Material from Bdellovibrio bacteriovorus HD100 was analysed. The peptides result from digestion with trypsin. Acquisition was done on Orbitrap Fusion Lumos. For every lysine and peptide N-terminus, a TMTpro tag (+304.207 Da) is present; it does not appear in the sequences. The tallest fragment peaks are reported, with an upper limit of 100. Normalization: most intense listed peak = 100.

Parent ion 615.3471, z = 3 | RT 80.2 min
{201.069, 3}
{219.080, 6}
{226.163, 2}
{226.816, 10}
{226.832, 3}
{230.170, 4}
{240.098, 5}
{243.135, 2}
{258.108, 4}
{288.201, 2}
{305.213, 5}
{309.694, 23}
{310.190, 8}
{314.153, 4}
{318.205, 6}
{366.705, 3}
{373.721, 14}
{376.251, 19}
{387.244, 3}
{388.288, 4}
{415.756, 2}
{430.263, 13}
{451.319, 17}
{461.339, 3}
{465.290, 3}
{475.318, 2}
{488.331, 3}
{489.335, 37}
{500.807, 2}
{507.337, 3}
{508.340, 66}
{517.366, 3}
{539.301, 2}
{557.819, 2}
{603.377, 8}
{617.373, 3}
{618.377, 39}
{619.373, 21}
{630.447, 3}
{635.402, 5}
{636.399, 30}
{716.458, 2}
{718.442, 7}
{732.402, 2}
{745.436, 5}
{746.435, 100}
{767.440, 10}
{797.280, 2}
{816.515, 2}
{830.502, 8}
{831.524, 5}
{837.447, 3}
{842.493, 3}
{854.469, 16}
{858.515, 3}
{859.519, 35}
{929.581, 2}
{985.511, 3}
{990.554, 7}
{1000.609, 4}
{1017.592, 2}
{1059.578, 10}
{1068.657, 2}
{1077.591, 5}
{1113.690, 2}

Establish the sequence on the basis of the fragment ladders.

With a charge of 3+, the precursor at m/z 615.3471 amounts to 1843.019 Da as a neutral molecule.

From a start of water plus a proton (19.018), the y ions read from the C-terminal end:
y1 451.319: +432.301 = K(+304.21)
y2 508.340: +57.021 = G
y3 636.399: +128.059 = Q
y4 767.440: +131.041 = M
y5 854.469: +87.029 = S
y6 985.511: +131.042 = M
Taking the last y ion from MH+ leaves 858.52 = a gap (residues unknown)

From a start of one proton (1.007), the b ions read from the N-terminal end:
b1 376.251: +375.244 = A with the terminal +304.21
b2 489.335: +113.084 = L/I
b3 618.377: +129.042 = E
b4 746.435: +128.058 = Q
b5 859.519: +113.084 = L/I
b6 990.554: +131.035 = M
b7 1077.591: +87.037 = S

So the match is AIEQLMSMQGK, and its mass works out to 1843.019 Da. These steps cannot tell L from I.

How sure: 0.99
Fragment annotation:
mz,ion
746.435,b(4)
508.340,y(2)
618.377,b(3)
489.335,b(2)
859.519,b(5)
636.399,y(3)
619.373,y(3)-NH3
376.251,b(1)
451.319,y(1)
854.469,y(5)
767.440,y(4)
1059.578,b(7)-H2O
310.190,y(3)-NH3++
990.554,b(6)
718.442,a(4)
219.080,MS internal
831.524,a(5)
1077.591,b(7)
240.098,EQ-H2O internal
305.213,tag ion
258.108,EQ internal
201.069,MS-H2O internal
461.339,a(2)
985.511,y(6)
837.447,y(5)-NH3
842.493,b(5)-NH3
243.135,IE internal
226.163,y(1)++